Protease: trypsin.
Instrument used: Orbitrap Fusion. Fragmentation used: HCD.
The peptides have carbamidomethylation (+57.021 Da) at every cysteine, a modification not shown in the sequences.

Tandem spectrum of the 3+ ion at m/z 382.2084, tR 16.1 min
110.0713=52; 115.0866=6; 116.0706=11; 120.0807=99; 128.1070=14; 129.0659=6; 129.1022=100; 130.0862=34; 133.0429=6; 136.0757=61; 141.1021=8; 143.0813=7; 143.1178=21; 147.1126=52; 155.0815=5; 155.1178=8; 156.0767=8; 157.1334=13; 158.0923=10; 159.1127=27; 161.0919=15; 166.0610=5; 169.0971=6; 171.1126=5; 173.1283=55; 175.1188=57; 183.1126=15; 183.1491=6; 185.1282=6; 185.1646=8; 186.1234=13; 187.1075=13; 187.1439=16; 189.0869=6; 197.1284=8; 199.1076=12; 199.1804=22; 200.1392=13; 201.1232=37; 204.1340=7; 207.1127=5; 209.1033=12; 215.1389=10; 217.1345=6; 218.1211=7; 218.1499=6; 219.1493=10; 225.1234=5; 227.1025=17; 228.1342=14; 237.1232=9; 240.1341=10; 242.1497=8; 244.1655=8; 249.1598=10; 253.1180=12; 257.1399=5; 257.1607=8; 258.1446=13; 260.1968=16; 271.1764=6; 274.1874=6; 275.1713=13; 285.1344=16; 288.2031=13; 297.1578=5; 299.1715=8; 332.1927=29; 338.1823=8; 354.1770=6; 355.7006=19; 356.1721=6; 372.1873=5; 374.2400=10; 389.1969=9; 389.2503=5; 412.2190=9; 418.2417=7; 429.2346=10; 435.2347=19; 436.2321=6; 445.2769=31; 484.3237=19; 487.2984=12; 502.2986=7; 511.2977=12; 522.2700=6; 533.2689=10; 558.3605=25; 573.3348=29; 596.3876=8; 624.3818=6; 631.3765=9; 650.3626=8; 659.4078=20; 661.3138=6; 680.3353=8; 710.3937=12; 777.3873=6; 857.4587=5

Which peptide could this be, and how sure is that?
TSVFHALNQK
Confidence: near certain, 99%

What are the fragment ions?
110.07 (imm H) | 120.08 (imm F) | 129.10 (y1-H2O+) | 130.09 (y1-NH3+) | 147.11 (y1+) | 161.09 (a2+) | 189.09 (b2+) | 257.16 (y2-H2O+) | 258.14 (y2-NH3+) | 275.17 (y2+) | 299.17 (int(ALN)) | 355.70 (y6++) | 356.17 (int(FHA)) | 372.19 (y3-NH3+) | 429.23 (y7++) | 436.23 (int(HALN)) | 502.30 (y4+) | 573.33 (y5+) | 710.39 (y6+) | 857.46 (y7+)

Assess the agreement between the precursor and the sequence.
The theoretical m/z is 382.2085, which gives an error of -0.2 ppm.

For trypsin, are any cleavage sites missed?
None were missed.

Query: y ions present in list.
y1, y2, y4, y5, y6 and y7.

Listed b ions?
b2.